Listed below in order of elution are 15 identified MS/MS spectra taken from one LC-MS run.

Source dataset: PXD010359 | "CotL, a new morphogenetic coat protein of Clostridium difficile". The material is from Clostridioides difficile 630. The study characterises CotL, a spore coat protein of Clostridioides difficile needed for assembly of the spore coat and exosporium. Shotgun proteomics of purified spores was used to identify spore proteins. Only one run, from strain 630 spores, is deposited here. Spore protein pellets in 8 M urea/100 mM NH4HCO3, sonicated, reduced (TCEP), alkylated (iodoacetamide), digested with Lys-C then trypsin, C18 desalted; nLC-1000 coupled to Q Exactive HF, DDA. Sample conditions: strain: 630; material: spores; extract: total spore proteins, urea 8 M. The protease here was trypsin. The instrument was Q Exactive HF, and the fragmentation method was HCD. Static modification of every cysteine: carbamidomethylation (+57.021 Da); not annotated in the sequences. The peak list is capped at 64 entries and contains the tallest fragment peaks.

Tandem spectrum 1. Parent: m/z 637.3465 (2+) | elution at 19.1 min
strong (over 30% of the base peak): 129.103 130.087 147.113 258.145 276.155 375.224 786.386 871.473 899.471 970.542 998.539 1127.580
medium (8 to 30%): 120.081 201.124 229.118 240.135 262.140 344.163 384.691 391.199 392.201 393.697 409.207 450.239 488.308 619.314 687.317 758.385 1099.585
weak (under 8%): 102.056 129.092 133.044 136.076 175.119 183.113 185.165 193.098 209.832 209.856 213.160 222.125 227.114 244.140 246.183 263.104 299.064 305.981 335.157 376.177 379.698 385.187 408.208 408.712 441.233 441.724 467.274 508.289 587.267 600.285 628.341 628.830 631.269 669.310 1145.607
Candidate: SRNQNSVLVEK
Confidence: almost certain
Other contenders: none
Share of listed intensity explained: 80% | Cleavages seen: 7 of 10 | From protein: uroporphyrinogen-III C-methyltransferase (cobA + hemD, Q180R8) | Stretches of unproven order: S1-R2, N3-N5
Peak identities: {"102.056": "Imm-E", "129.103": "y1-H2O", "130.087": "y1-NH3", "147.113": "y1", "185.165": "int VL-CO", "201.124": "int VE-CO", "213.160": "int VL", "227.114": "b2-NH3", "229.118": "int VE", "244.140": "b2", "258.145": "y2-H2O", "276.155": "y2", "335.157": "b6-H2O^2", "344.163": "b6^2", "375.224": "y3", "384.691": "b7-H2O^2", "385.187": "b7-NH3^2", "393.697": "b7^2", "441.233": "b8-H2O^2", "441.724": "b8-NH3^2", "450.239": "b8^2", "488.308": "y4", "600.285": "b5", "628.341": "p-H2O^2", "628.830": "p-NH3^2", "669.310": "b6-H2O", "687.317": "b6", "758.385": "a7", "786.386": "b7", "871.473": "a8", "899.471": "b8", "970.542": "a9", "998.539": "b9", "1099.585": "a10", "1127.580": "b10"}

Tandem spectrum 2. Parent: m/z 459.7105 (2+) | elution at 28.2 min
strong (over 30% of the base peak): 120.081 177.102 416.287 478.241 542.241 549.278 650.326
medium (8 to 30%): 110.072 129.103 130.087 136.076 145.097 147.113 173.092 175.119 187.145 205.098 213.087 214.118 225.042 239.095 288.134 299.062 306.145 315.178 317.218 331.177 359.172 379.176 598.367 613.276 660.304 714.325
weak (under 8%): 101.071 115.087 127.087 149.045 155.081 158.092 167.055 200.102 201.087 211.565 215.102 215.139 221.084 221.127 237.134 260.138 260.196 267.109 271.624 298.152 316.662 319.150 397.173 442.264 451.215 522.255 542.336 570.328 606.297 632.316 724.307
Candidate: GFTAYGM[Oxidation]R
Confidence: almost certain
Other contenders: none
Share of listed intensity explained: 65% | Cleavages seen: 5 of 7 | From protein: Pyridoxal phosphate-dependent transferase (CD630_23820, Q181W7) | Stretches of unproven order: G1-F2, G6-M7
Peak identities: {"120.081": "Imm-F", "136.076": "Imm-Y", "145.097": "int TA-CO", "155.081": "int TA-H2O", "158.092": "y1-NH3", "173.092": "int TA", "175.119": "y1", "177.102": "a2", "205.098": "b2", "271.624": "y4^2", "288.134": "b3-H2O", "306.145": "b3", "315.178": "y3-CH4SO", "359.172": "b4-H2O", "379.176": "y3", "478.241": "y4-CH4SO", "542.241": "y4", "549.278": "y5-CH4SO", "613.276": "y5", "650.326": "y6-CH4SO", "714.325": "y6"}

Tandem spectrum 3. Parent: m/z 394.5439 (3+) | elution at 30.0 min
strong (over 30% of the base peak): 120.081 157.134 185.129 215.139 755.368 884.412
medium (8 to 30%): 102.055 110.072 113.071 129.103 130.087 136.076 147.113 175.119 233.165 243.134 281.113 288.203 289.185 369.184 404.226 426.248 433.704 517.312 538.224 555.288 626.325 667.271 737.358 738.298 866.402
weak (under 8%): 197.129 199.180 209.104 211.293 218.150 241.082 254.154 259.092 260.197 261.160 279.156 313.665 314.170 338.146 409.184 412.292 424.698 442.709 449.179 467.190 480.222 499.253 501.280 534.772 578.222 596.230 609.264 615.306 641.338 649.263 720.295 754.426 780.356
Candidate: IALEEAEHAAK
Confidence: almost certain
Other contenders: none
Share of listed intensity explained: 67% | Cleavages seen: 10 of 10 | From protein: Rubrerythrin (Rr) (CD630_14740, Q18BZ4) | Stretches of unproven order: none
Peak identities: {"102.055": "Imm-E", "110.072": "Imm-H", "129.103": "y1-H2O", "130.087": "y1-NH3", "147.113": "y1", "157.134": "a2", "185.129": "b2", "209.104": "int HA", "215.139": "int LE-CO", "218.150": "y2", "241.082": "int EE-H2O", "243.134": "int LE", "259.092": "int EE", "289.185": "y3", "313.665": "y6^2", "314.170": "int ALE", "338.146": "int AEH", "369.184": "y7-H2O^2", "409.184": "int AEHA", "426.248": "y4", "433.704": "y8-H2O^2", "442.709": "y8^2", "467.190": "int EAEH", "499.253": "y9^2", "534.772": "y10^2", "555.288": "y5", "626.325": "y6", "737.358": "y7-H2O", "755.368": "y7", "866.402": "y8-H2O", "884.412": "y8"}

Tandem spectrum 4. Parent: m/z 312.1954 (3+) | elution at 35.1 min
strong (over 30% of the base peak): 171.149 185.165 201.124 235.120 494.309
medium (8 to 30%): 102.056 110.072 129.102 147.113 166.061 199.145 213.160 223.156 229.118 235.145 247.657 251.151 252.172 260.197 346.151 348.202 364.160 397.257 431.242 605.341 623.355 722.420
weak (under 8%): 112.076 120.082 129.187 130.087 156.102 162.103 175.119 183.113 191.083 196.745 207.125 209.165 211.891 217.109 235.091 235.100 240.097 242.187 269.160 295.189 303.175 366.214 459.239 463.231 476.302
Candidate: LVVEPHIK
Confidence: almost certain
Other contenders: none
Share of listed intensity explained: 49% | Cleavages seen: 6 of 7 | From protein: endopeptidase La (CD630_05640, Q189A7) | Stretches of unproven order: L1-V2
Peak identities: {"102.056": "Imm-E", "110.072": "Imm-H", "129.102": "y1-H2O", "130.087": "y1-NH3", "147.113": "y1", "185.165": "a2", "213.160": "b2", "242.187": "y2-H2O", "247.657": "y4^2", "260.197": "y2", "303.175": "y5-H2O^2", "346.151": "int EPH-H2O", "348.202": "int PHI", "364.160": "int EPH", "397.257": "y3", "463.231": "int VEPH", "476.302": "y4-H2O", "494.309": "y4", "605.341": "y5-H2O", "623.355": "y5", "722.420": "y6"}

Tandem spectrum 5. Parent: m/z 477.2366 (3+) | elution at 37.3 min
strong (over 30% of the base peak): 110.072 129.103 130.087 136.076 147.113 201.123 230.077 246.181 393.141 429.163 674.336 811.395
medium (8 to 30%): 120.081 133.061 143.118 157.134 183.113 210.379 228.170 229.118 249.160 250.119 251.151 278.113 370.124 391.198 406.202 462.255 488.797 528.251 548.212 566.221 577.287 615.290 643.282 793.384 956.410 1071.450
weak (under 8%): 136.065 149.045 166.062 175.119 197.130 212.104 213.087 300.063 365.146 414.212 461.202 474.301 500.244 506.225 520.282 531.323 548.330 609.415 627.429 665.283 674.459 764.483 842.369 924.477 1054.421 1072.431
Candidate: LDNYIHPDTDVK
Confidence: almost certain
Other contenders: none
Share of listed intensity explained: 72% | Cleavages seen: 8 of 11 | Stretches of unproven order: L1-D2, N3-Y4, T9-D10
Peak identities: {"110.072": "Imm-H", "129.103": "y1-H2O", "130.087": "y1-NH3", "136.076": "Imm-Y", "147.113": "y1", "201.123": "a2", "213.087": "int PD", "228.170": "y2-H2O", "229.118": "b2", "230.077": "int DN", "246.181": "y2", "250.119": "int NY-CO", "251.151": "int IH", "278.113": "int NY", "391.198": "int NYI", "393.141": "int DNY", "406.202": "y7^2", "414.212": "int YIH", "429.163": "int PDTD", "462.255": "y4", "506.225": "b4", "577.287": "y5", "674.336": "y6", "793.384": "y7-H2O", "811.395": "y7", "924.477": "y8"}

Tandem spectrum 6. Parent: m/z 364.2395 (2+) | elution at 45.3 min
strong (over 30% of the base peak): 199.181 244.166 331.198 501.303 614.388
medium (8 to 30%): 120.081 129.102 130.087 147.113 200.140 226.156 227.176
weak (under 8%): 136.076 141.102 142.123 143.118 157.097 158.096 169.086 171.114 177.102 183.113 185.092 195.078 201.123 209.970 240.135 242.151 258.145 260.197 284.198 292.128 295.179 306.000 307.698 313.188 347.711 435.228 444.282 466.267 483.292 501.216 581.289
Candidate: LLGISPK
Confidence: almost certain
Other contenders: none
Share of listed intensity explained: 90% | Cleavages seen: 6 of 6 | From protein: Aminotransferase (CD630_30320, Q184M0) | Stretches of unproven order: none
Peak identities: {"129.102": "y1-H2O", "130.087": "y1-NH3", "143.118": "int LG-CO", "147.113": "y1", "157.097": "int SP-CO", "171.114": "int LG", "183.113": "int IS-H2O", "185.092": "int SP", "199.181": "a2", "201.123": "int IS", "226.156": "y2-H2O", "227.176": "b2", "240.135": "int GIS-H2O", "242.151": "y5-H2O^2", "244.166": "y2", "258.145": "int GIS", "284.198": "b3", "307.698": "y6^2", "313.188": "y3-H2O", "331.198": "y3", "444.282": "y4", "483.292": "y5-H2O", "501.303": "y5", "614.388": "y6"}

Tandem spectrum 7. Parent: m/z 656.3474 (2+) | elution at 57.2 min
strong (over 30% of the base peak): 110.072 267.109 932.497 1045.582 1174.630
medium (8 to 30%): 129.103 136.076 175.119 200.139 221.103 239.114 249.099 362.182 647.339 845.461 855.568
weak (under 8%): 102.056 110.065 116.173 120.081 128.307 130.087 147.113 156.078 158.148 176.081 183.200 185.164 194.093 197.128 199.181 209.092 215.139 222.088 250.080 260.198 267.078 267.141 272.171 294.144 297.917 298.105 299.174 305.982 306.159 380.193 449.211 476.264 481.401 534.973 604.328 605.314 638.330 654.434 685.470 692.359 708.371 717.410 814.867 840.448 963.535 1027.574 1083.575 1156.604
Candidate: HELSGALQGLMR
Confidence: almost certain
Other contenders: none
Share of listed intensity explained: 75% | Cleavages seen: 9 of 11 | From protein: Threonine--tRNA ligase (thrS, Q189B8) | Stretches of unproven order: G5-A6, G9-L10
Peak identities: {"102.056": "Imm-E", "110.072": "Imm-H", "175.119": "y1", "239.114": "a2", "249.099": "b2-H2O", "267.109": "b2", "299.174": "int LQG", "306.159": "y2", "362.182": "b3-H2O", "380.193": "b3", "449.211": "b4-H2O", "476.264": "y4", "604.328": "y5", "647.339": "p-H2O^2", "708.371": "b7", "717.410": "y6", "845.461": "y8", "932.497": "y9", "1027.574": "y10-H2O", "1045.582": "y10", "1156.604": "y11-H2O", "1174.630": "y11"}

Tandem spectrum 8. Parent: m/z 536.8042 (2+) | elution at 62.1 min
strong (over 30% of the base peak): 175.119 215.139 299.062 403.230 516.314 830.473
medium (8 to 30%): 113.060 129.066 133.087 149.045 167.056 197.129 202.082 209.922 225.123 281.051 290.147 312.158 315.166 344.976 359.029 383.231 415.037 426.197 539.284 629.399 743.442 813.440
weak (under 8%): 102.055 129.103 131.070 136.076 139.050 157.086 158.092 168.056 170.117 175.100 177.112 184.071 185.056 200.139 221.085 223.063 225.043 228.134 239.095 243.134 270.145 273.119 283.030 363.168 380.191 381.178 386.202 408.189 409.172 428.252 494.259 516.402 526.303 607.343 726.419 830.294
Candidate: EISNLILDR
Confidence: almost certain
Other contenders: none
Share of listed intensity explained: 56% | Cleavages seen: 7 of 8 | From protein: Stage II sporulation protein (spoIIE, Q180Y8) | Stretches of unproven order: E1-I2
Peak identities: {"102.055": "a1", "158.092": "y1-NH3", "175.119": "y1", "184.071": "int SN-H2O", "200.139": "int NL-CO", "202.082": "int SN", "215.139": "a2", "225.123": "b2-H2O", "228.134": "int NL", "243.134": "b2", "273.119": "y2-NH3", "290.147": "y2", "312.158": "b3-H2O", "315.166": "int ISN", "386.202": "y3-NH3", "403.230": "y3", "426.197": "b4-H2O", "428.252": "int ISNL", "516.314": "y4", "539.284": "b5-H2O", "629.399": "y5", "726.419": "y6-NH3", "743.442": "y6", "813.440": "y7-NH3", "830.473": "y7"}

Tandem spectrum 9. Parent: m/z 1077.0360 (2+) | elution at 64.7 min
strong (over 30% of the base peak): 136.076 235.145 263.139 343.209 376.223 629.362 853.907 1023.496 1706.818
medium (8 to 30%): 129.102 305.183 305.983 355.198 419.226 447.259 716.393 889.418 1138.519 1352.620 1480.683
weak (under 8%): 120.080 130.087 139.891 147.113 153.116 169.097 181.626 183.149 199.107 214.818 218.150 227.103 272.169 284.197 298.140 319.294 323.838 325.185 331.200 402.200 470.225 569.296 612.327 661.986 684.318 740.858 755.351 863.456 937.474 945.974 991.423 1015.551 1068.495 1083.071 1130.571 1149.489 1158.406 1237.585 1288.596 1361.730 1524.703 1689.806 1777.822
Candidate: YVIAPEKDVDCFSPINSAK
Confidence: almost certain
Other contenders: none
Share of listed intensity explained: 81% | Cleavages seen: 15 of 18 | From protein: Bifunctional protein FolD (folD, Q189R8) | Stretches of unproven order: Y1-V2, P5-E6, P14-I15
Peak identities: {"120.080": "Imm-F", "129.102": "y1-H2O", "130.087": "y1-NH3", "136.076": "Imm-Y", "147.113": "y1", "169.097": "int AP", "199.107": "int PE-CO", "218.150": "y2", "227.103": "int PE", "235.145": "a2", "263.139": "b2", "284.197": "int VIA", "298.140": "int APE", "305.183": "y3", "325.185": "int PIN", "355.198": "int PEK", "376.223": "b3", "402.200": "y4-NH3", "419.226": "y4", "447.259": "b4", "470.225": "int PEKD", "569.296": "int PEKDV", "612.327": "y6-NH3", "629.362": "y6", "684.318": "int PEKDVD", "716.393": "y7", "740.858": "y13^2", "853.907": "y15^2", "863.456": "y8", "889.418": "y16^2", "945.974": "y17^2", "1015.551": "b9", "1023.496": "y9", "1130.571": "b10", "1138.519": "y10", "1237.585": "y11", "1352.620": "y12", "1524.703": "b13", "1706.818": "y15", "1777.822": "y16"}

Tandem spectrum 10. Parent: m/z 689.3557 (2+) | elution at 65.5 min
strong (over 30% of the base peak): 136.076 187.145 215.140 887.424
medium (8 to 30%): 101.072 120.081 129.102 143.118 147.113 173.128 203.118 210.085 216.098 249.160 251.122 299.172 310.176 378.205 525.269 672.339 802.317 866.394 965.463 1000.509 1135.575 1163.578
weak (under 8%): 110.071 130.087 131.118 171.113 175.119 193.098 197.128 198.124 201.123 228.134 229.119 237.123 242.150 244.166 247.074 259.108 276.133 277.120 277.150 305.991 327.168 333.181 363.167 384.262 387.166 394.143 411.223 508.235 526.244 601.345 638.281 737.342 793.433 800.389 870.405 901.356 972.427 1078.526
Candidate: TLYLSQFNTYK
Confidence: almost certain
Other contenders: none
Share of listed intensity explained: 69% | Cleavages seen: 9 of 10 | From protein: Phage-like protein (CD630_21860, Q185X2) | Stretches of unproven order: T1-L2
Peak identities: {"101.072": "Imm-Q", "120.081": "Imm-F", "129.102": "y1-H2O", "130.087": "y1-NH3", "136.076": "Imm-Y", "147.113": "y1", "173.128": "int LS-CO", "187.145": "a2", "197.128": "b2-H2O", "201.123": "int LS", "215.140": "b2", "216.098": "int SQ", "276.133": "int QF", "310.176": "y2", "363.167": "int SQF", "378.205": "b3", "411.223": "y3", "508.235": "y4-NH3", "525.269": "y4", "672.339": "y5", "800.389": "y6", "870.405": "y7-NH3", "887.424": "y7", "1000.509": "y8", "1163.578": "y9"}

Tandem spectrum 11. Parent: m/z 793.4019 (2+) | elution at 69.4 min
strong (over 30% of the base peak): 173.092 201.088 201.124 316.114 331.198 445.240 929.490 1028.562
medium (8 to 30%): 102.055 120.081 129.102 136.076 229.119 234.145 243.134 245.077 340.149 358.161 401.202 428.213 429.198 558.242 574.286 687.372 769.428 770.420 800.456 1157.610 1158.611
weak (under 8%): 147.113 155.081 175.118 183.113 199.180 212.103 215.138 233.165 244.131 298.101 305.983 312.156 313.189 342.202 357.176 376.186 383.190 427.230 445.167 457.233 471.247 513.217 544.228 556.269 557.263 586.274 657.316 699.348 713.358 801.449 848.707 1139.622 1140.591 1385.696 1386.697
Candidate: AEDIEVEILENPSK
Confidence: almost certain
Other contenders: none
Share of listed intensity explained: 83% | Cleavages seen: 12 of 13 | From protein: RNA-binding protein KhpB (jag, Q181S9) | Stretches of unproven order: A1-E2
Peak identities: {"102.055": "Imm-E", "129.102": "y1-H2O", "147.113": "y1", "173.092": "a2", "201.088": "b2", "201.124": "int DI-CO", "212.103": "int NP", "215.138": "int IE-CO", "229.119": "int DI", "234.145": "y2", "243.134": "int IE", "245.077": "int ED", "298.101": "b3-H2O", "313.189": "y3-H2O", "316.114": "b3", "331.198": "y3", "340.149": "int EDI-H2O", "342.202": "int IEV", "357.176": "int LEN", "358.161": "int EDI", "401.202": "a4", "427.230": "y4-H2O", "428.213": "y4-NH3", "429.198": "b4", "445.240": "y4", "457.233": "int DIEV", "471.247": "int IEVE", "556.269": "y5-H2O", "557.263": "y5-NH3", "558.242": "b5", "574.286": "y5", "657.316": "b6", "687.372": "y6", "800.456": "y7", "929.490": "y8", "1028.562": "y9", "1140.591": "y10-NH3", "1157.610": "y10", "1158.611": "y10 isotope", "1385.696": "y12", "1386.697": "y12 isotope"}

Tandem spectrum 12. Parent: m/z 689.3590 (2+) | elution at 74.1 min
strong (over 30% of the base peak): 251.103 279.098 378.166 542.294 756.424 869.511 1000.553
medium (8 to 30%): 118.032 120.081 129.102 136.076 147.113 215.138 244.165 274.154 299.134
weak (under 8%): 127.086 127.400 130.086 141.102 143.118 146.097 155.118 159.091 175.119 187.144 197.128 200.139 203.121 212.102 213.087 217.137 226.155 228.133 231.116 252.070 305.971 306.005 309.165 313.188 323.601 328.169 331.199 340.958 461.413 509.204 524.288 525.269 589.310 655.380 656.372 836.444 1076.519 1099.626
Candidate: DYVMITIPNSPK
Confidence: almost certain
Other contenders: none
Share of listed intensity explained: 82% | Cleavages seen: 9 of 11 | From protein: Cell surface protein cwp66 (cwp66, Q183M7) | Stretches of unproven order: D1-Y2, P8-N9
Peak identities: {"129.102": "y1-H2O", "130.086": "y1-NH3", "136.076": "Imm-Y", "147.113": "y1", "187.144": "int IT-CO", "197.128": "int IT-H2O", "203.121": "int VM-CO", "212.102": "int PN", "215.138": "int IT", "226.155": "y2-H2O", "231.116": "int VM", "244.165": "y2", "251.103": "a2", "279.098": "b2", "299.134": "int PNS", "313.188": "y3-H2O", "331.199": "y3", "378.166": "b3", "509.204": "b4", "524.288": "y5-H2O", "525.269": "y5-NH3", "542.294": "y5", "655.380": "y6", "756.424": "y7", "869.511": "y8", "1000.553": "y9", "1099.626": "y10"}

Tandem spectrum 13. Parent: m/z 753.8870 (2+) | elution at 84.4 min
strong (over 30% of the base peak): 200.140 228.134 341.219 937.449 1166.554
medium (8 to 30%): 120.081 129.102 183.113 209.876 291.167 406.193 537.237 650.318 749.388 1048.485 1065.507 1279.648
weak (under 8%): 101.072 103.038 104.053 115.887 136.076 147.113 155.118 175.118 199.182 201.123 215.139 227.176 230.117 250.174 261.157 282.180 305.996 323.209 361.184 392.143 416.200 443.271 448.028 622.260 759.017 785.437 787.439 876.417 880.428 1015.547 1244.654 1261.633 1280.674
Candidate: NLLTQGMVLMDGSK
Confidence: almost certain
Other contenders: none
Share of listed intensity explained: 76% | Cleavages seen: 11 of 13 | From protein: Leucine--tRNA ligase (leuS, Q182K8) | Stretches of unproven order: N1-L2, G12-S13
Peak identities: {"101.072": "Imm-Q", "104.053": "Imm-M", "129.102": "y1-H2O", "147.113": "y1", "199.182": "int LL-CO", "200.140": "a2", "215.139": "int LT", "227.176": "int LL", "228.134": "b2", "291.167": "y3", "323.209": "b3-H2O", "341.219": "b3", "406.193": "y4", "416.200": "int QGMV", "537.237": "y5", "650.318": "y6", "749.388": "y7", "880.428": "y8", "937.449": "y9", "1048.485": "y10-NH3", "1065.507": "y10", "1166.554": "y11", "1261.633": "y12-H2O", "1279.648": "y12"}

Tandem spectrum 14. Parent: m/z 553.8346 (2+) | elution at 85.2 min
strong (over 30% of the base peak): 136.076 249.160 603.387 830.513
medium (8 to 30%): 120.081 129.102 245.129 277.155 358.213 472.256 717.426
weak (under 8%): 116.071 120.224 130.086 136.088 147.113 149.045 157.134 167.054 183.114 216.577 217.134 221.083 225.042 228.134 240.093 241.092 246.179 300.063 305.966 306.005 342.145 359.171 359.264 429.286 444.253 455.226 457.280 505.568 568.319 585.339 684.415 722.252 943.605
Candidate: YILNPFIVK
Confidence: almost certain
Other contenders: none
Share of listed intensity explained: 86% | Cleavages seen: 7 of 8 | From protein: Uncharacterized protein (CD630_05890, Q189D4) | Stretches of unproven order: P5-F6
Peak identities: {"120.081": "Imm-F", "129.102": "y1-H2O", "130.086": "y1-NH3", "136.076": "Imm-Y", "147.113": "y1", "217.134": "int PF-CO", "228.134": "int LN", "245.129": "int PF", "246.179": "y2", "249.160": "a2", "277.155": "b2", "358.213": "int PFI", "359.171": "int NPF", "359.264": "y3", "457.280": "int PFIV", "472.256": "int LNPF", "603.387": "y5", "717.426": "y6", "830.513": "y7", "943.605": "y8"}

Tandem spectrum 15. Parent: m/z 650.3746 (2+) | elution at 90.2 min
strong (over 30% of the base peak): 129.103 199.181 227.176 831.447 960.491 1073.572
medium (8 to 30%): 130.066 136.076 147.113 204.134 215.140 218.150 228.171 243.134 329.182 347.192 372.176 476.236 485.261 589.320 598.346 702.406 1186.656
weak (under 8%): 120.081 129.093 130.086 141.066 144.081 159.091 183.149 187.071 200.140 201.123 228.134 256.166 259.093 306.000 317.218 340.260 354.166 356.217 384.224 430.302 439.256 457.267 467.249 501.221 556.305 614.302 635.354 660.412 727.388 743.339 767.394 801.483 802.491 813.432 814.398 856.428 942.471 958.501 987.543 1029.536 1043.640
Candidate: ILLEEIIEEAK
Confidence: almost certain
Other contenders: none
Share of listed intensity explained: 77% | Cleavages seen: 10 of 10 | From protein: Acetyltransferase CD1211 (CD630_12110, Q18B70) | Stretches of unproven order: none
Peak identities: {"129.103": "y1-H2O", "130.086": "y1-NH3", "147.113": "y1", "199.181": "a2", "200.140": "y2-H2O", "201.123": "y2-NH3", "215.140": "int LE-CO", "218.150": "y2", "227.176": "b2", "243.134": "int LE", "259.093": "int EE", "329.182": "y3-H2O", "340.260": "b3", "347.192": "y3", "354.166": "int LEE-H2O", "356.217": "int LLE", "372.176": "int LEE", "476.236": "y4", "485.261": "int LLEE", "589.320": "y5", "598.346": "b5", "702.406": "y6", "813.432": "y7-H2O", "831.447": "y7", "942.471": "y8-H2O", "960.491": "y8", "1073.572": "y9", "1186.656": "y10"}